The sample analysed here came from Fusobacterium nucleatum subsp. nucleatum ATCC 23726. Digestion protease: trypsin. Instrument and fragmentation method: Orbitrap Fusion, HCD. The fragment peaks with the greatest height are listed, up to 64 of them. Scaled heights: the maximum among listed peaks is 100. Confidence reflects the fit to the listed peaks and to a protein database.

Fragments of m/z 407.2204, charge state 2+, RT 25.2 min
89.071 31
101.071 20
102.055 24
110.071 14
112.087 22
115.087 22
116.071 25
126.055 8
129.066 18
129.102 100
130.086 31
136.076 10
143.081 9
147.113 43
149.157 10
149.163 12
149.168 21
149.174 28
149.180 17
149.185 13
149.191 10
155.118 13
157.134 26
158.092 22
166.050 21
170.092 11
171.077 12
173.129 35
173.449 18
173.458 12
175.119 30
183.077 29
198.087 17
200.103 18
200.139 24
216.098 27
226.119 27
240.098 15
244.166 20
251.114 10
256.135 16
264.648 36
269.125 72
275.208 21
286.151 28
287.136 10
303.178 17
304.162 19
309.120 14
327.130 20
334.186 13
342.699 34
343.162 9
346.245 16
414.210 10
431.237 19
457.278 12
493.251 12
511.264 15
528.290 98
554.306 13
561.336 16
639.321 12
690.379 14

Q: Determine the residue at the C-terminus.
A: The residue is arginine (R).

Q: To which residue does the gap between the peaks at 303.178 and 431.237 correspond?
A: The gap equals 128.059 and corresponds to glutamine (Q), which has a residue mass of 128.059.

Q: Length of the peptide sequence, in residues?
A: The peptide has 7 residues.

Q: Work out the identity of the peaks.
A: 101.07 imm Q | 102.06 a1 | 112.09 imm R-17 | 158.09 y1-17 | 175.12 y1 | 256.14 b4(2+) | 264.65 y5(2+) | 269.13 b2-17 | 286.15 b2 | 303.18 y3 | 334.19 y6-17(2+) | 342.70 y6(2+) | 414.21 y4-17 | 431.24 y4 | 493.25 b4-18 | 511.26 b4 | 528.29 y5 | 639.32 b6

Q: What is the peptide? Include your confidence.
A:
#1 ERPQAGR, 0.95

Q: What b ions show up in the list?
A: b2, b4 and b6.

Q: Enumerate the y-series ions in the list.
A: y1, y3, y4, y5 and y6.